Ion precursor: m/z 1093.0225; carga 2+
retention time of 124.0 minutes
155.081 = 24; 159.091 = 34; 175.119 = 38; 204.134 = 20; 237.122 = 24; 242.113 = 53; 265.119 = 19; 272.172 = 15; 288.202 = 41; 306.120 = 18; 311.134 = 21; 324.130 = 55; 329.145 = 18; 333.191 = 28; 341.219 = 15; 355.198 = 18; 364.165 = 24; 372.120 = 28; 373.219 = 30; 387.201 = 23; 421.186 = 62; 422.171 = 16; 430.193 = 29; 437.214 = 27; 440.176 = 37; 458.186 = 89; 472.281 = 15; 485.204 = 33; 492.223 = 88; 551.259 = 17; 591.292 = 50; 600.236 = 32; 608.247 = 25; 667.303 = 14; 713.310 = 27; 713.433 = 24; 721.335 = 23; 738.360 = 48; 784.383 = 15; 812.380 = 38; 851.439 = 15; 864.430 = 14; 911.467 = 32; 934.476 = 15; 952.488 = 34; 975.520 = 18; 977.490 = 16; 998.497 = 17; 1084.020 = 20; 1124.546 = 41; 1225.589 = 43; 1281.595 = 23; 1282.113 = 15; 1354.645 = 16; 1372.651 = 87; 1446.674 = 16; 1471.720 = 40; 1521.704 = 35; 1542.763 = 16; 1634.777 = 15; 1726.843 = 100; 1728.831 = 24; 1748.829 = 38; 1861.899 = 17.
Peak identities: y2 +GK = 204.134; y3 +C(+57.02) = 364.165; y4 +G = 421.186; y5 +A = 492.223; y6 +V = 591.292; y7 +F = 738.360; y8 +L = 851.439; y9 +T = 952.488; y11 +GD = 1124.546; y12 +T = 1225.589; y13 +F = 1372.651; y14 +V = 1471.720; y15 +A = 1542.763; y17 +PS = 1726.843; b2 +PG = 155.081; b3 +S = 242.113; b4 +S = 329.145; b5 +E = 458.186; b8 +PSA = 713.310; b9 +V = 812.380; b15 = 1446.674; y7-NH3 = 721.335; y9-H2O = 934.476; y13-H2O = 1354.645; b4-H2O = 311.134; b5-H2O = 440.176; a5 = 430.193; a9 = 784.383; internal PSAV = 355.198
Proposed peptides:
- PGSSEPSAVFTGDTLFVAGC(+57.02)GK selected as M+1 - good
Modified residues: carbamidomethylation on C20
Elemental formula: C95H146N24O33S
Explained intensity: 56%
Cleavages seen: 17 of 21

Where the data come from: The sample was taken from Mus musculus. Protease for the digest: trypsin. Acquired on Q Exactive Plus with HCD.